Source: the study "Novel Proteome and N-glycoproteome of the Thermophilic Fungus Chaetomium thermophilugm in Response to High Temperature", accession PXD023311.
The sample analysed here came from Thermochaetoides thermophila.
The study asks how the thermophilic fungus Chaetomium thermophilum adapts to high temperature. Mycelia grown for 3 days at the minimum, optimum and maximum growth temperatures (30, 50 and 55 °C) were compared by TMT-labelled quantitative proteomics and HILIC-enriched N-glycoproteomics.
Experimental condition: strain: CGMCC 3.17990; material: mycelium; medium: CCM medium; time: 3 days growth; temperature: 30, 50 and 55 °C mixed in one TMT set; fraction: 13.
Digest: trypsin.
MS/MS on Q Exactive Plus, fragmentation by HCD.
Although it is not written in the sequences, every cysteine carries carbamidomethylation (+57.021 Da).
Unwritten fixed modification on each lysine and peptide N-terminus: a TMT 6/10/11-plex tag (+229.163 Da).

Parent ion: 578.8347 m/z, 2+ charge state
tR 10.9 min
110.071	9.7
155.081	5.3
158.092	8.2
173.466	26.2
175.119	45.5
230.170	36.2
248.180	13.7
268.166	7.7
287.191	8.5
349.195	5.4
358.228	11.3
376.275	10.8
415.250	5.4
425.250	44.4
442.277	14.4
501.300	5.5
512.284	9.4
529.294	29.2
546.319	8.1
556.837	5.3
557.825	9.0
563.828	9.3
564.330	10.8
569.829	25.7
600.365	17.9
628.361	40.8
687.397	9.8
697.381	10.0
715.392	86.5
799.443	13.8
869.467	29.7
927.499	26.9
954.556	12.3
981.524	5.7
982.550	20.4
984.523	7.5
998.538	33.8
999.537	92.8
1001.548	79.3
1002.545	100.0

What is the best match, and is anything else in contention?
GAGNVSPGLR
Assignment confidence: very high, 99%
Next best: none found

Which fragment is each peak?
  155.081 int(PG)
  158.092 y1-NH3
  175.119 y1
  230.170 cleaved tag
  268.166 int(PGL)
  287.191 b1
  358.228 b2
  415.250 b3
  425.250 y4-NH3
  442.277 y4
  501.300 a4
  512.284 y5-NH3
  529.294 b4
  569.829 precursor-H2O++
  600.365 a5
  628.361 b5
  687.397 a6
  697.381 b6-H2O
  715.392 b6
  799.443 y8
  869.467 b8
  954.556 a9
  982.550 b9

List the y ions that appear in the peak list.
y1, y4 and y8.

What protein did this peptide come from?
DnaJ homologue subfamily C member 28 conserved domain-containing protein (CTHT_0001110, G0RYZ4, Chaetomium thermophilum), residues 206 to 215.

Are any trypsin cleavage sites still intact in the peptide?
None present.

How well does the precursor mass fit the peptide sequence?
We calculate m/z 578.8354, so the error is -1.3 ppm.